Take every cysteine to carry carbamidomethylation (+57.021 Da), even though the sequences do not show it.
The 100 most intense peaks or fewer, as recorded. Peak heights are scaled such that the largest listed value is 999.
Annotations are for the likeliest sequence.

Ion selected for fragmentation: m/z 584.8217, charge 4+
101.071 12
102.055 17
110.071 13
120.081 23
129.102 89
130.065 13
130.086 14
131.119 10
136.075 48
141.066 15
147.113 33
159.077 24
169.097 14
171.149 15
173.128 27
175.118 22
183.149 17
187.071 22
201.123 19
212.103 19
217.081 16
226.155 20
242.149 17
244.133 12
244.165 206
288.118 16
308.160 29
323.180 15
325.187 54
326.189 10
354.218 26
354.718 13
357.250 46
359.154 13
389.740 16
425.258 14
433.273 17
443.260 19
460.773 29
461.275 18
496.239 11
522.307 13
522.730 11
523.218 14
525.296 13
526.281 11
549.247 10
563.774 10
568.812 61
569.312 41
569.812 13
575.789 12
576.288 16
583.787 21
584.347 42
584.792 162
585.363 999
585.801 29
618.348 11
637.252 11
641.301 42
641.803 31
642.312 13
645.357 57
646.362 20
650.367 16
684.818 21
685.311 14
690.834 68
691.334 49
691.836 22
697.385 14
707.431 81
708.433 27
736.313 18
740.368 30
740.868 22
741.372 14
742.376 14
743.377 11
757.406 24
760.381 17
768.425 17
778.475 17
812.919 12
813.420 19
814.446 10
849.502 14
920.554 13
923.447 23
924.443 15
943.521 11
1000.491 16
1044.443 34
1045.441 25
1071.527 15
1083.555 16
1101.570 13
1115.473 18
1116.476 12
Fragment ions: 147.113 y1, 707.431 y6, 354.218 y6 2+, 778.475 y7, 389.740 y7 2+, 849.502 y8, 425.258 y8 2+, 920.554 y9, 460.773 y9 2+, 525.296 y10 2+, 568.812 y11 2+, 618.348 y12 2+, 697.385 y14 2+, 187.071 b2, 943.521 b9, 1101.570 b11, 129.102 y1-H2O, 130.086 y1-NH3, 522.307 y4-NH3, 1083.555 b11-H2O, 159.077 a2, 288.118 int(SEA), 359.154 int(SEAA), 102.055 Imm-E, 110.071 Imm-H, 354.718 y6 2+ M+1, 461.275 y9 2+ M+1, 569.312 y11 2+ M+1, 569.812 y11 2+ M+2, 708.433 y6 M+1
Best match: ADLSSLKDLGTVSEAAAPAHVRK (almost certain, 99%)
Mods: none
Formula: C100H170N30O34
Precursor mass error: +3.5 ppm
Intensity explained: 20%
Bond coverage: 10 of 22
Protein: Small ribosomal subunit protein uS9 (rpsI, Q1MIP3)
Neutral mass: 2335.258 Da
Stretches of unproven order: A1-D2, L3-L9, G10-T11, P18-R22

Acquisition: Digested with trypsin. The spectra come from Orbitrap Exploris 480, and fragmentation was by HCD.